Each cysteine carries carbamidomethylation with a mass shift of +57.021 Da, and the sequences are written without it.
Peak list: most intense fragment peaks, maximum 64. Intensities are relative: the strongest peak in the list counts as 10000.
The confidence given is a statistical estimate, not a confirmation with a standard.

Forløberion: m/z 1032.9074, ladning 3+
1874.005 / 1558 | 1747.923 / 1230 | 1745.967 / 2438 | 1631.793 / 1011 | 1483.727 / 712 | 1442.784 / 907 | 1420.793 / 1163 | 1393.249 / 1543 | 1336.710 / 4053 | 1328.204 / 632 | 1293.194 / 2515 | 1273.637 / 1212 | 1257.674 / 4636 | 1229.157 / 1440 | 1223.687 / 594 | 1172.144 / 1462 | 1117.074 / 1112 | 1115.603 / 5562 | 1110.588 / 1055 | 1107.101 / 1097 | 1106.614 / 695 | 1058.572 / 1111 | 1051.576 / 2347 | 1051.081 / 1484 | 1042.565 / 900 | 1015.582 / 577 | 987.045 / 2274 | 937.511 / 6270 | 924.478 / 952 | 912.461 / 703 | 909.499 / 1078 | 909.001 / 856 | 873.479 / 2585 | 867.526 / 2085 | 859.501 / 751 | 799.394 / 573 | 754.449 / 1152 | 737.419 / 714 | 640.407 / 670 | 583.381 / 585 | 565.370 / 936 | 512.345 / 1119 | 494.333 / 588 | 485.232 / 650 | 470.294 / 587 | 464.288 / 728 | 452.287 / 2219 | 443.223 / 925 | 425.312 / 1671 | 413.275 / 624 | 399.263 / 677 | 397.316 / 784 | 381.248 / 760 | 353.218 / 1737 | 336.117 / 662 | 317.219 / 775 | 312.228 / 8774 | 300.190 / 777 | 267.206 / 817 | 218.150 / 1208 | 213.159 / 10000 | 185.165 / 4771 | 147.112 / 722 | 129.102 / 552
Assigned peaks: 147.11 y1 +K; 218.15 y2 +A; 317.22 y3 +V; 464.29 y4 +F; 859.50 y8; 1420.79 y12; 1745.97 y15 +PLD; 873.48 y15 2+; 909.00 y16 2+ +A; 1874.01 y17 +G; 937.51 y17 2+; 987.05 y18 2+ +V; 1051.08 y19 2+ +Q; 1115.60 y20 2+ +E; 1172.14 y21 2+ +I; 1229.16 y22 2+ +N; 1257.67 y23 2+ +G; 1293.19 y24 2+ +A; 1336.71 y25 2+ +S; 1393.25 y26 2+ +L; 1442.78 y27 2+ +V; 213.16 b2 +IV; 312.23 b3 +V; 425.31 b4 +L; 512.35 b5 +S; 583.38 b6 +A; 640.41 b7 +G; 754.45 b8 +N; 867.53 b9 +I; 1223.69 b12 +EQV; 129.10 y1-H2O; 300.19 y3-NH3; 1042.57 y19-NH3 2+; 1107.10 y20-NH3 2+; 1328.20 y25-NH3 2+; 494.33 b5-H2O; 565.37 b6-H2O; 737.42 b8-NH3; 1106.61 b11-H2O; 1110.59 b21-H2O 2+; 185.17 a2; 397.32 a4; 399.26 int VVLS; 485.23 int NIEQ; 909.50 y16 2+ 13C; 1051.58 y19 2+ 13C
Putative peptide: IVVLSAGNIEQVGAPLDLYERPANLFVAK
Probability: 99%
Close rivals: -
Modifications: none | Matched intensity: 84% | Cleavages seen: 19 of 28 | Residues whose order the peaks leave open: I1-V2, P15-D17, L18-R21, P22-L25

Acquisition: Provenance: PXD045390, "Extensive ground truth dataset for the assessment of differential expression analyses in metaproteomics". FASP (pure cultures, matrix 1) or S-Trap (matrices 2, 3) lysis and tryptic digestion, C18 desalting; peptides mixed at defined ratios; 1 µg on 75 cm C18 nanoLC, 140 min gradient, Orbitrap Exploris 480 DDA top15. The peptides come from proteins digested with trypsin. Spectra were recorded on Orbitrap Exploris 480 using HCD fragmentation.